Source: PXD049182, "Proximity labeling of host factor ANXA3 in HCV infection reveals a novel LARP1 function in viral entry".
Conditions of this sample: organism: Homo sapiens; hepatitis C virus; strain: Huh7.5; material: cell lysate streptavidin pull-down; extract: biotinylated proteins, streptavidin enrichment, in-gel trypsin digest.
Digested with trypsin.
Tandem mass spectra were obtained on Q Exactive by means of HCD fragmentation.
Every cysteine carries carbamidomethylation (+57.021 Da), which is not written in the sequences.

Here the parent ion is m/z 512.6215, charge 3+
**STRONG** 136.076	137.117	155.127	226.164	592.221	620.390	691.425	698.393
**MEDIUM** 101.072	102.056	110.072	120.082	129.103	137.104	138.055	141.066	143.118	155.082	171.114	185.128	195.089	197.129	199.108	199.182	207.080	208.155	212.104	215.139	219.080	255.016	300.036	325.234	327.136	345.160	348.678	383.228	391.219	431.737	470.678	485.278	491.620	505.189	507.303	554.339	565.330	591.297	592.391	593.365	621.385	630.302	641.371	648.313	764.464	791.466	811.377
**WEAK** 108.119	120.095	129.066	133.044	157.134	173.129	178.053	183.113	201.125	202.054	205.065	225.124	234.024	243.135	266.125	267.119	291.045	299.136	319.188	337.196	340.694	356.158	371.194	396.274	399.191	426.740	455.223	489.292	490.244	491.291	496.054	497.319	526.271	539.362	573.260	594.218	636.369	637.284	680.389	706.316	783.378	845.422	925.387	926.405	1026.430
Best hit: K[+8.0142]AEIGIAM[+15.9949]GSGTAVAK[+8.0142] - firm
Elemental formula: C52[13C]12H114N14[15N]4O22S; Monoisotopic mass: 1534.8360 Da; Precursor mass error: +4.4 ppm; Intensity explained: 33%; Bond coverage: 13 of 15; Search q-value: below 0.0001; Order not shown by the fragments: K1-A2, I4-G5
Labelled peaks:
m/z 155.127: y1
m/z 226.164: y2
m/z 325.234: y3
m/z 396.274: y4
m/z 497.319: y5
m/z 554.339: y6
m/z 641.371: y7
m/z 698.393: y8
m/z 845.422: y9
m/z 208.155: b2
m/z 337.196: b3
m/z 507.303: b5
m/z 620.390: b6
m/z 691.425: b7
m/z 137.117: y1-18
m/z 680.389: y8-18
m/z 340.694: y8-18(2+)
m/z 319.188: b3-18
m/z 489.292: b5-18
m/z 592.391: a6
m/z 491.291: precursor-64(3+)
m/z 371.194: int. AEIG
m/z 102.056: E immonium